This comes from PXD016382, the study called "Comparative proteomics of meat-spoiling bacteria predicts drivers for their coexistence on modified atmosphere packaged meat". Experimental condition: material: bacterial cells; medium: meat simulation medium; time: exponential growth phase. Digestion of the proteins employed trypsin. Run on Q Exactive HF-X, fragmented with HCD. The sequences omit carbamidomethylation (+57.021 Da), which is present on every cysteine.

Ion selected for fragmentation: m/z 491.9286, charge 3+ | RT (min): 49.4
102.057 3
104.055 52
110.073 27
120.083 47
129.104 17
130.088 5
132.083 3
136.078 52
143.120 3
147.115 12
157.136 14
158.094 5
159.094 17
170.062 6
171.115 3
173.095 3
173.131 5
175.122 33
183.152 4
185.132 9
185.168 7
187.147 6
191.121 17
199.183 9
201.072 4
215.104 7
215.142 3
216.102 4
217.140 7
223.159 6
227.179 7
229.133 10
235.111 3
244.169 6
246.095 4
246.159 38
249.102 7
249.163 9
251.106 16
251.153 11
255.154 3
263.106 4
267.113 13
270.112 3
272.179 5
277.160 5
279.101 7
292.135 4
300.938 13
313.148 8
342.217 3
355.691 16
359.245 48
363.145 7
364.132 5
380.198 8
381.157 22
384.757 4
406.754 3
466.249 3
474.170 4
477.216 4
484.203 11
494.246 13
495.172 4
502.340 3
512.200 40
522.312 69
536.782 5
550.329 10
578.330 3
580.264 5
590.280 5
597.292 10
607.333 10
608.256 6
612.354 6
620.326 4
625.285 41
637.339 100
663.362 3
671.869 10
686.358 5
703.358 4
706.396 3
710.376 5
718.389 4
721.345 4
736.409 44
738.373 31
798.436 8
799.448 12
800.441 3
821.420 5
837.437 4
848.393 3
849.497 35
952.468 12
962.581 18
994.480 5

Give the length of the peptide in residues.
A total of 12 residues.

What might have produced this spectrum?
MNEHILVDYIAR
Estimated confidence: 99%
Also possible: none found

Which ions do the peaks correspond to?
y1 +R (175.122), y2 +A (246.159), y3 +I (359.245), y4 +Y (522.312), y5 +D (637.339), y6 +V (736.409), y7 +L (849.497), y8 +I (962.581), y9++ +H (550.329), y11++ +NE (671.869), b2 +MN (246.095), b4 +EH (512.200), b5 +I (625.285), b5++ (313.148), b6 +L (738.373), b7 +V (837.437), b8 +D (952.468), y1-NH3 (158.094), y2-NH3 (229.133), y3-NH3 (342.217), y11-NH3++ (663.362), b4-NH3 (495.172), b5-NH3 (608.256), b6-NH3 (721.345), a4 (484.203), a5 (597.292), a6 (710.376), int. IA-CO (157.136), int. IA (185.132), int. IL-CO (199.183), int. VD (215.104), int. HI-CO (223.159), int. IL (227.179), int. EH-H2O (249.102), int. YI-CO (249.163), int. DY-CO (251.106), int. HI (251.153), int. EH (267.113), int. YI (277.160), int. DY (279.101), int. NEH-H2O (363.145), int. EHI (380.198), int. NEH (381.157), int. NEHI (494.246), immonium E (102.057), immonium M (104.055), immonium H (110.073), immonium Y (136.078)

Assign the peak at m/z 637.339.
At m/z 637.339 the ion is y5, which denotes the last 5 residues (DYIAR), charge 1+.

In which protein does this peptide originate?
Putative transcriptional regulator, Fnr family (BTBSAS_40016, A0A2X0QEI4, Brochothrix thermosphacta), residues 2 to 13 (shared; other genes: 1).

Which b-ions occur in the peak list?
b2, b4, b5, b6, b7 and b8.